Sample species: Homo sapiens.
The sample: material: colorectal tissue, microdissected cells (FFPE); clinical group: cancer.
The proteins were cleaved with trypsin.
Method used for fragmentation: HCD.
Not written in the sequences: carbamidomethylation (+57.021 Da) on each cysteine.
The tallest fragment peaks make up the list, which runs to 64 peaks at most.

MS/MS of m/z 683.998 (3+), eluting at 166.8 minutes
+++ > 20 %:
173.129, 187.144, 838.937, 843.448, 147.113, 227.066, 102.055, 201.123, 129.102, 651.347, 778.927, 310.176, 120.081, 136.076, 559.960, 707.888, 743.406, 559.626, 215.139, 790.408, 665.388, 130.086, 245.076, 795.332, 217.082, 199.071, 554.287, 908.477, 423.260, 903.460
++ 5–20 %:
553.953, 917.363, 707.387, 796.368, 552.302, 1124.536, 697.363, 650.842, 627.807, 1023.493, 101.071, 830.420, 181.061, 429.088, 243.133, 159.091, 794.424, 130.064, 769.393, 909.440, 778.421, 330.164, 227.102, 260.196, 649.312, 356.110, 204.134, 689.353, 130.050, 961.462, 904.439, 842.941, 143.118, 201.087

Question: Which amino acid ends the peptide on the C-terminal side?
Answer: Residue: lysine (K).

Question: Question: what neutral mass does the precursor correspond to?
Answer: Evaluating 3 × (m/z − 1.00728) gives 2048.972 Da.

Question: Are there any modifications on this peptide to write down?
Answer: No, there is none to report.

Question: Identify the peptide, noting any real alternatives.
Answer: EDEPWRITDNELELYK
Confidence: secure, 99%

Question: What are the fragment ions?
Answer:
  838.937 y13^2+
  147.113 y1
  227.066 b2-18
  102.055 a1
  129.102 y1-18
  310.176 y2
  136.076 Imm-Y
  559.960 y13^3+ iso1
  559.626 y13^3+
  790.408 y12^2+
  665.388 y5
  130.086 y1-17
  245.076 b2
  795.332 b6-18
  217.082 a2
  908.477 y7
  423.260 y3
  903.460 y14^2+
  552.302 y4
  1124.536 y9
  697.363 y11^2+
  1023.493 y8
  830.420 y13-17^2+
  159.091 Imm-W
  794.424 y6
  769.393 PWRITD internal
  330.164 ITD internal
  356.110 b3-18